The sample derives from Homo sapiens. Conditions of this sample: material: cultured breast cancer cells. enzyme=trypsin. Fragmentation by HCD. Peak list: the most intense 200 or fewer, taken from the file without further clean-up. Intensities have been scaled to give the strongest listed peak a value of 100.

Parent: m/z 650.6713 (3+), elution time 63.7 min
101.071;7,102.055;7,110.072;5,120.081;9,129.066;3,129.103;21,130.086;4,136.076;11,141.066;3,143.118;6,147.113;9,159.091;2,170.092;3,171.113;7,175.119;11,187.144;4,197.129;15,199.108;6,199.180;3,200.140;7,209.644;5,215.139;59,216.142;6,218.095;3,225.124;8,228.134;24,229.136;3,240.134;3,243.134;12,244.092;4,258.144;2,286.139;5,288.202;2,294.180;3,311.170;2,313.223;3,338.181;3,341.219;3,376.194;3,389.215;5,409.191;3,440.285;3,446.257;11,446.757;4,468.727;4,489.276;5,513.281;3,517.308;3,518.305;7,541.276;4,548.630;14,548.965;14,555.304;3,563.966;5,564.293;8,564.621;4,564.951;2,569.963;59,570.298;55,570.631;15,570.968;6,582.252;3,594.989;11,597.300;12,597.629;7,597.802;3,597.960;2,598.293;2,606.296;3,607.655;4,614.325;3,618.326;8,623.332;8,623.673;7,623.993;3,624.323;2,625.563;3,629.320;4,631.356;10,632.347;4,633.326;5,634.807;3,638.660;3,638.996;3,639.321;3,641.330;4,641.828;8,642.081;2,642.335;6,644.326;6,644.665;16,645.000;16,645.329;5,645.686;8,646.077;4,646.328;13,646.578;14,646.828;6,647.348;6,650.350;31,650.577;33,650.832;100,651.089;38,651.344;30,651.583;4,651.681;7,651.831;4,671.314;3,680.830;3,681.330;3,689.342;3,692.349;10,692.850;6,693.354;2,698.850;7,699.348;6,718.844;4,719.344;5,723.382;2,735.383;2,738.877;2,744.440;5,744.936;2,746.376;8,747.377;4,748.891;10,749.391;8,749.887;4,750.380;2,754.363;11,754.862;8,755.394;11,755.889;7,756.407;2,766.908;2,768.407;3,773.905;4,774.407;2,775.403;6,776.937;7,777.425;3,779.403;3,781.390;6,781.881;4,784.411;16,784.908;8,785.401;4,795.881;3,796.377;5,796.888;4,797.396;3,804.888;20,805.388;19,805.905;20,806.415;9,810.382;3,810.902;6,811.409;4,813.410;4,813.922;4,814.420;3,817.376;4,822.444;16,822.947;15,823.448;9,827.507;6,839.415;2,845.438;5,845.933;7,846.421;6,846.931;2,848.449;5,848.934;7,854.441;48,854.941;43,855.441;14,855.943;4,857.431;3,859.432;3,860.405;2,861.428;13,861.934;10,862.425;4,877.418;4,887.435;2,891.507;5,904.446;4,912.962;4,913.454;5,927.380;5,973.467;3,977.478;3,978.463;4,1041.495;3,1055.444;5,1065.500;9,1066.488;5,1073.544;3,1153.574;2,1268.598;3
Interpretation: ELPTLKDM(ox)DFLNKNQK (0.99)
Modified residues: oxidation on M8
Monoisotopic mass: 1948.9928 Da
Intensity explained: 35%
Bond coverage: 12 of 15
Taxon: Homo sapiens
Observed mass: 1948.992 Da
Residues whose order the peaks leave open: P3-T4, M8-D9, N14-Q15
Peak identities: 101.071 (imm Q), 102.055 (a1), 120.081 (imm F), 129.103 (y1-H2O), 130.086 (y1-NH3), 147.113 (y1), 215.139 (a2), 216.142 (a2 iso1), 225.124 (b2-H2O), 243.134 (b2), 258.144 (y2-NH3), 389.215 (y3), 440.285 (PTLK internal), 446.257 (y7 2+), 446.757 (y7 2+ iso1), 517.308 (y4), 569.963 (y14 3+), 570.298 (y14 3+ iso1), 570.631 (y14 3+ iso2), 570.968 (y14 3+ iso3), 607.655 (y15 3+), 614.325 (y5-NH3), 631.356 (y5), 634.807 (y10 2+), 644.665 (precursor-H2O 3+), 645.000 (precursor-H2O 3+ iso1), 645.329 (precursor-H2O 3+ iso2), 698.850 (y11 2+), 699.348 (y11 2+ iso1), 744.440 (y6), 755.394 (y12 2+), 822.444 (y14-CH4SO 2+), 822.947 (y14-CH4SO 2+ iso1), 823.448 (y14-CH4SO 2+ iso2), 845.438 (y14-H2O 2+), 845.933 (y14-NH3 2+), 854.441 (y14 2+), 854.941 (y14 2+ iso1), 855.441 (y14 2+ iso2), 855.943 (y14 2+ iso3), 891.507 (y7), 1041.495 (b9-H2O), 1153.574 (y9), 1268.598 (y10)